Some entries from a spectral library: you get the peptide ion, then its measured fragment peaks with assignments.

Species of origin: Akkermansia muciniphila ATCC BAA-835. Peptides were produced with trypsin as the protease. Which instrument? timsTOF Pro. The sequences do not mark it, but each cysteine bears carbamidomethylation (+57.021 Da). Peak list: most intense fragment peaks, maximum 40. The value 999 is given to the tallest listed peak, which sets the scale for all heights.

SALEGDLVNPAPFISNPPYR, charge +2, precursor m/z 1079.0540
- 401.205 | 24 [b4]
- 415.184 | 12
- 435.233 | 10 [y3]
- 500.269 | 11
- 514.251 | 12
- 532.286 | 143 [y4]
- 554.246 | 12
- 573.245 | 47 [b6]
- 627.294 | 13
- 646.322 | 24 [y5]
- 658.333 | 19 [a7]
- 668.310 | 21
- 668.328 | 32 [b7-H2O]
- 672.322 | 25
- 686.328 | 86 [b7]
- 686.855 | 17 [y12^2]
- 733.336 | 11
- 733.358 | 88 [y6]
- 741.365 | 10
- 767.390 | 48 [b8-H2O]
- 785.401 | 199 [b8]
- 786.358 | 20
- 846.439 | 33 [y7]
- 881.434 | 10 [b9-H2O]
- 882.410 | 17 [b9-NH3]
- 899.438 | 122 [b9]
- 1067.531 | 47 [b11]
- 1070.535 | 65 [p-NH3^2]
- 1090.567 | 58 [y9]
- 1258.650 | 60 [y11]
- 2142.063 | 34
- 2157.090 | 999 [p]
- 2161.053 | 27
- 2161.082 | 43
How sure: 99%

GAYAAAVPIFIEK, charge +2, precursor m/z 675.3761
- 271.141 | 65
- 292.129 | 255 [b3]
- 314.181 | 23
- 318.143 | 33
- 335.170 | 86 [a4]
- 342.175 | 72
- 349.188 | 27
- 358.211 | 95 [int. PIF]
- 360.185 | 31
- 363.166 | 188 [b4]
- 377.181 | 71 [int. AYAA]
- 389.181 | 120
- 389.239 | 56 [y3]
- 406.204 | 124 [a5]
- 434.202 | 245 [b5]
- 460.215 | 42
- 471.295 | 40 [int. PIFI]
- 476.250 | 25
- 477.244 | 112 [a6]
- 488.253 | 45
- 505.238 | 300 [b6]
- 533.273 | 36
- 536.305 | 151 [y4]
- 559.284 | 76
- 576.312 | 53 [a7]
- 586.295 | 35 [b7-H2O]
- 600.336 | 76 [int. PIFIE]
- 604.307 | 134 [b7]
- 613.364 | 32
- 666.369 | 75 [p-H2O^2]
- 712.432 | 30
- 745.403 | 32
- 746.441 | 999 [y6]
- 769.439 | 24
- 845.510 | 375 [y7]
- 916.547 | 481 [y8]
- 987.585 | 393 [y9]
- 1058.621 | 176 [y10]
- 1087.627 | 23
- 1348.749 | 121
How sure: 99%